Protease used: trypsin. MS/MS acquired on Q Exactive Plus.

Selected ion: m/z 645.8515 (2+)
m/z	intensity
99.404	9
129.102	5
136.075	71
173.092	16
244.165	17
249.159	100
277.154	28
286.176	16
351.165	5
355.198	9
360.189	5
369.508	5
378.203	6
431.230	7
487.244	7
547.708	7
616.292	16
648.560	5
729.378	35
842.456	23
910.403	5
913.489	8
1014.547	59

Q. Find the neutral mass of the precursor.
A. That works out to 1289.688 Da: (m/z − 1.00728) × 2.

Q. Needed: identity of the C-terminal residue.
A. Lysine [K].

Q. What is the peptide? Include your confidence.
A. YITAIIEDQPK
How sure: 0.99
Alternatives: none in contention

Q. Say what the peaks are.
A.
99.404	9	n/a
129.102	5	y1-H2O
136.075	71	imm. Y
173.092	16	internal-TA
244.165	17	y2
249.159	100	a2
277.154	28	b2
286.176	16	internal-ITA
351.165	5	n/a
355.198	9	y3-NH3
360.189	5	b3-H2O
369.508	5	n/a
378.203	6	b3
431.230	7	b4-H2O
487.244	7	y4
547.708	7	n/a
616.292	16	y5
648.560	5	n/a
729.378	35	y6
842.456	23	y7
910.403	5	n/a
913.489	8	y8
1014.547	59	y9

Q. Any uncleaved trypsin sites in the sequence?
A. No.

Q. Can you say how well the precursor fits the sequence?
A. Calculation gives m/z 645.8506, hence an error of +1.3 ppm.